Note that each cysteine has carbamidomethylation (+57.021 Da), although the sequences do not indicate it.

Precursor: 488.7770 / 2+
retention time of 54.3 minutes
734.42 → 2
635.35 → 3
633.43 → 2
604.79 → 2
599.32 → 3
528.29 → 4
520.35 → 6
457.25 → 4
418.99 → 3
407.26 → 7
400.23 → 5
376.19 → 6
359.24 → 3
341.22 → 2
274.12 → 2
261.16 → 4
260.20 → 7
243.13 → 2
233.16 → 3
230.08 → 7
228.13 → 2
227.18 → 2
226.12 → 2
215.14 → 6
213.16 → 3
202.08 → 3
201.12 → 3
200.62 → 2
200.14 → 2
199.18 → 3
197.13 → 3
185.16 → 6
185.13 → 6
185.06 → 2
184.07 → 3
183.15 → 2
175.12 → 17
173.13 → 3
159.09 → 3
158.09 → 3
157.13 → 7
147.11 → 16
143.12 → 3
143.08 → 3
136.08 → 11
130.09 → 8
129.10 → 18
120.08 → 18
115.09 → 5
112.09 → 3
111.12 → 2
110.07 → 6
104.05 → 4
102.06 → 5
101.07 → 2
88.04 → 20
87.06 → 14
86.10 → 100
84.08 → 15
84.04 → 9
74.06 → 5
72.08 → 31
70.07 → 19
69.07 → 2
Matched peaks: L/I immonium 86.10; D immonium 88.04; y1-H2O 129.10; F immonium 120.08; y1 147.11; K-NH3 immonium 84.08; a1 87.06; y1-NH3 130.09; y3 407.26; b2 230.08; y2 260.20; y4 520.35; a2 202.08; int. NIL 341.22; y5 633.43
Peptide matches:
- NDNILFLK [confident]
Modified residues: none; Monoisotopic mass: 975.5389 Da; Precursor error: +0.5 ppm; Share of listed intensity explained: 50%; Protein: Cobyrinic acid a,c-diamide synthase (Moth_1204, Q2RJ71); Location: 94-101; Protein's organism: Moorella thermoacetica; Measured neutral mass: 975.539 Da; Order taken from the database: N1-D2

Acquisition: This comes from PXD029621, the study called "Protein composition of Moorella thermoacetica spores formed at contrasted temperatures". The sample was taken from Moorella thermoacetica ATCC 39073. Experimental condition: strain: ATCC 39073; material: spores; treatment: sporulation at 55 °C; medium: meat liver agar; extract: total spore protein extract. For digestion, trypsin was used. Instrument: Exactive Plus, HCD.